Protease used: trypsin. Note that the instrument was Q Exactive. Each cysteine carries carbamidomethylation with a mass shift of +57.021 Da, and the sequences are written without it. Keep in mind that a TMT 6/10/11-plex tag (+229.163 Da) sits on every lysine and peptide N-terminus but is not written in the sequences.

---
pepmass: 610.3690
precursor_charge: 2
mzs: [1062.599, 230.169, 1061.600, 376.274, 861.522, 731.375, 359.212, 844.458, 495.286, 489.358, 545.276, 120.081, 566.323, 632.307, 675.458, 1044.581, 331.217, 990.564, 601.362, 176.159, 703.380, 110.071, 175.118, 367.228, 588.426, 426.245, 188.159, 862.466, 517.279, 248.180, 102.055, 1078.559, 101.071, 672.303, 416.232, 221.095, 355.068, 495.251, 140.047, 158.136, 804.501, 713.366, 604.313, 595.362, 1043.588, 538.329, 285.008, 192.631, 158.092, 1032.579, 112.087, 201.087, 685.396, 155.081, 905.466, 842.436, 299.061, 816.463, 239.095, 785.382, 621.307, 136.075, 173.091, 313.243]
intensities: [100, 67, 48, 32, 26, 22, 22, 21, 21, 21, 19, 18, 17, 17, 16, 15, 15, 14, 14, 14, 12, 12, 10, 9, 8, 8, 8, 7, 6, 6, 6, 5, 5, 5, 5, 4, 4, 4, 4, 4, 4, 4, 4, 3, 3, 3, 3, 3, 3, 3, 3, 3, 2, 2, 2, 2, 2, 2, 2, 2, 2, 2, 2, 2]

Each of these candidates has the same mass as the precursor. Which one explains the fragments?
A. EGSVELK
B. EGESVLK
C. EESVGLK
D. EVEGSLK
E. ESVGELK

Choice B (EGESVLK). Compare the matched b and y ions: 8 for A, 12 for B, 6 for C, 6 for D and 6 for E.

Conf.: almost certain
Fragment ions: 102.055 -> imm. E | 230.169 -> whole tag | 331.217 -> a1 | 359.212 -> b1 | 376.274 -> y1 | 416.232 -> b2 | 489.358 -> y2 | 517.279 -> a3 | 545.276 -> b3 | 588.426 -> y3 | 601.362 -> parent-H2O^2+ | 604.313 -> a4 | 632.307 -> b4 | 675.458 -> y4 | 703.380 -> a5 | 713.366 -> b5-H2O | 731.375 -> b5 | 804.501 -> y5 | 816.463 -> a6 | 844.458 -> b6 | 861.522 -> y6